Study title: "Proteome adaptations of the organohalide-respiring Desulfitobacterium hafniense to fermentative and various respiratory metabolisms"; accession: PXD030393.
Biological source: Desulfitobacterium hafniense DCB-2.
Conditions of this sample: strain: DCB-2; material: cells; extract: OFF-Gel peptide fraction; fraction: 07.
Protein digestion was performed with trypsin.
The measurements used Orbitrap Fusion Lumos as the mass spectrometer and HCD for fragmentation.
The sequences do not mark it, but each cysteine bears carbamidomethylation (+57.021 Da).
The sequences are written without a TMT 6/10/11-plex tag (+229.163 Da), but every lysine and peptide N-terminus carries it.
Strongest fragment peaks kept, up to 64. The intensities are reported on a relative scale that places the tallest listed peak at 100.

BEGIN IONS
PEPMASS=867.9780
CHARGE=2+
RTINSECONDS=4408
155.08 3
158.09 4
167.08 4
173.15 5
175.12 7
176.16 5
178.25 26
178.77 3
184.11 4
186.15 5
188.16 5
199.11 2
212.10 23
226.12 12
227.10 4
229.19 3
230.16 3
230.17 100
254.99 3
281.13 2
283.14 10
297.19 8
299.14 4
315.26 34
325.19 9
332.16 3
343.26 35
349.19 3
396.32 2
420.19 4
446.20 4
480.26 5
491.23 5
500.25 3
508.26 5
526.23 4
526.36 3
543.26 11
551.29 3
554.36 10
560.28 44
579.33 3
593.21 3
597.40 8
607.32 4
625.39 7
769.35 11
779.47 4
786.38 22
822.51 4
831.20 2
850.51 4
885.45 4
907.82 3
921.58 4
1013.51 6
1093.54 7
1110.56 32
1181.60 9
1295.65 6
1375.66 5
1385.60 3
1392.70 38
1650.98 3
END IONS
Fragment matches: 175.12 (y1); 349.19 (y3); 560.28 (y5); 786.38 (y7); 885.45 (y8); 1013.51 (y10); 1110.56 (y11); 1181.60 (y12); 1295.65 (y13); 1392.70 (y14); 343.26 (b1); 554.36 (b3); 625.39 (b4); 779.47 (b6); 850.51 (b7); 158.09 (y1-NH3); 332.16 (y3-NH3); 446.20 (y4-NH3); 543.26 (y5-NH3); 769.35 (y7-NH3); 1093.54 (y11-NH3); 1375.66 (y14-NH3); 315.26 (a1); 526.36 (a3); 597.40 (a4); 822.51 (a7); 155.08 (PG internal); 184.11 (PN-CO internal); 199.11 (PE-CO internal); 212.10 (PN internal); 226.12 (APG internal); 227.10 (PE internal); 281.13 (PNS-H2O internal); 283.14 (PNA internal); 299.14 (PNS internal); 325.19 (PGAV internal); 508.26 (PNAPGA internal); 551.29 (PGAVPE internal); 230.17 (whole tag)
Candidate peptides:
1) LPNAPGAVPEPNSSR (0.99)
Modified residues: only the fixed ones
Calculated monoisotopic mass: 1733.9263 Da
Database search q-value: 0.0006
Taxon: Desulfitobacterium hafniense
Observed mass: 1733.941 Da